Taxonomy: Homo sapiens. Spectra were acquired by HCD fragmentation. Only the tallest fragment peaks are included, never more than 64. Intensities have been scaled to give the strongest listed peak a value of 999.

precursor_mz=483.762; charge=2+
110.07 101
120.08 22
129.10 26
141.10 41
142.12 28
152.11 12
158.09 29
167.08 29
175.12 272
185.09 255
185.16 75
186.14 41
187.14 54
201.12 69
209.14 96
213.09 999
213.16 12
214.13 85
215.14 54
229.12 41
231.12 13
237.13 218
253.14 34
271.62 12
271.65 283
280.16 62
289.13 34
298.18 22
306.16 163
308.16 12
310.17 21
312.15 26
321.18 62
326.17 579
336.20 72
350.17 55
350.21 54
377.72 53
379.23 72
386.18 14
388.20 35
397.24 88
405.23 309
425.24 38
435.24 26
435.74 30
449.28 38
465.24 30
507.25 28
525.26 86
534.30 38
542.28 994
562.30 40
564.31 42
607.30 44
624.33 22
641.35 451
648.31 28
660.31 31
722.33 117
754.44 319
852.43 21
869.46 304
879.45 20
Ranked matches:
- PDLVHVMR: 0.99
Modified residues: none | Chemical formula: C42H71N13O11S | Bonds covered: 7 of 7 | Source protein: Protein phosphatase 1A (PPM1A, P35813) | Protein positions: 328-335 | Precursor neutral mass: 965.509 Da
Matched peaks: 110.07 -> imm H, 158.09 -> y1-NH3, 175.12 -> y1, 185.09 -> a2, 185.16 -> internal LV-CO, 201.12 -> internal DL-CO, 209.14 -> internal VH-CO, 213.09 -> b2, 213.16 -> internal LV, 229.12 -> internal DL, 231.12 -> internal VM, 237.13 -> internal VH, 271.65 -> y4 2+, 289.13 -> y2-NH3, 298.18 -> a3, 306.16 -> y2, 308.16 -> b3-H2O, 321.18 -> y5 2+, 326.17 -> b3, 336.20 -> internal VHV, 350.21 -> internal LVH, 377.72 -> y6 2+, 388.20 -> y3-NH3, 397.24 -> a4, 405.23 -> y3, 425.24 -> b4, 435.24 -> y7 2+, 449.28 -> internal LVHV, 465.24 -> internal DLVH, 525.26 -> y4-NH3, 534.30 -> a5, 542.28 -> y4, 562.30 -> b5, 624.33 -> y5-NH3, 641.35 -> y5, 754.44 -> y6, 852.43 -> y7-NH3, 869.46 -> y7